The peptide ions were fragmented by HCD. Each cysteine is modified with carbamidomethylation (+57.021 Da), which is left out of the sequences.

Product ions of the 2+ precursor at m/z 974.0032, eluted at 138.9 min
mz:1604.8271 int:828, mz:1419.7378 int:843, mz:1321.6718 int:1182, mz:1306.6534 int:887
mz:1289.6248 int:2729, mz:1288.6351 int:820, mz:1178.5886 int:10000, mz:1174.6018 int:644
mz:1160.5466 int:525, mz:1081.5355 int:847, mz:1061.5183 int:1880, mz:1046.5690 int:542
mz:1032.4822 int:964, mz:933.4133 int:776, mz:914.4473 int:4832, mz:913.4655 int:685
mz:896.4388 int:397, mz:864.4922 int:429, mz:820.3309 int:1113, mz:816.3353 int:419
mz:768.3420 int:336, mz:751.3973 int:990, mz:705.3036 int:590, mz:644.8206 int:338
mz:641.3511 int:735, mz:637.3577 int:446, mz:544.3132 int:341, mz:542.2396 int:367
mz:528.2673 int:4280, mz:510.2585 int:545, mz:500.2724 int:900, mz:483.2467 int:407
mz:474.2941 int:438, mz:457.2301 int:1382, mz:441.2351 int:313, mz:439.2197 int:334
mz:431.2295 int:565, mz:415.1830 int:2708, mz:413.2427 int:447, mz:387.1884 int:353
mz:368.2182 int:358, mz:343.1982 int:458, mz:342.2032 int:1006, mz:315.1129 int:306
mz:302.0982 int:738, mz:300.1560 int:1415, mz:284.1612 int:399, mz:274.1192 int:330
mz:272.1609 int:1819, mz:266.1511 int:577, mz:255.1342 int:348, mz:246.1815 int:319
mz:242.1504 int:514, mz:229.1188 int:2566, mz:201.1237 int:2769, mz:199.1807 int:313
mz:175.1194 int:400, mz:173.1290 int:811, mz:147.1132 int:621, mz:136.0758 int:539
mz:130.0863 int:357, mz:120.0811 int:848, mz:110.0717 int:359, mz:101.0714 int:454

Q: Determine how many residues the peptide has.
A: The peptide has 17 residues.

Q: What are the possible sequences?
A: DLIDAIQPGCINYDLVK 0.99

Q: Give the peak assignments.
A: {"Imm-Q": 101.0714, "y(1)-NH3": 130.0863, "Imm-Y": 136.0758, "y(1)": 147.1132, "a(2)": 201.1237, "b(2)": 229.1188, "int IQ": 242.1504, "y(2)": 246.1815, "int IDA": 300.1560, "int PGC": 315.1129, "b(3)": 342.2032, "int LIDA": 413.2427, "b(4)-H2O": 439.2197, "b(4)": 457.2301, "y(4)": 474.2941, "a(5)": 500.2724, "b(5)-H2O": 510.2585, "b(5)": 528.2673, "int PGCIN": 542.2396, "y(5)": 637.3577, "b(6)": 641.3511, "y(11)-H2O^2+": 644.8206, "int PGCINY": 705.3036, "y(6)": 751.3973, "y(7)": 864.4922, "y(9)": 1081.5355, "y(10)": 1178.5886, "y(11)-H2O": 1288.6351, "y(11)-NH3": 1289.6248, "y(11)": 1306.6534, "y(12)": 1419.7378}

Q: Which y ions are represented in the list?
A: y1, y2, y4, y5, y6, y7, y9, y10, y11 and y12.

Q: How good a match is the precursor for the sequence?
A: We calculate m/z 973.9982, so the error is +5.1 ppm.

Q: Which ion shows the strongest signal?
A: Identity of m/z 1178.5886: y(10) - the last 10 residues (PGCINYDLVK), charge 1+.

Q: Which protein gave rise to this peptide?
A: Plastin-3 (PLS3, P13797), residues 557 to 573.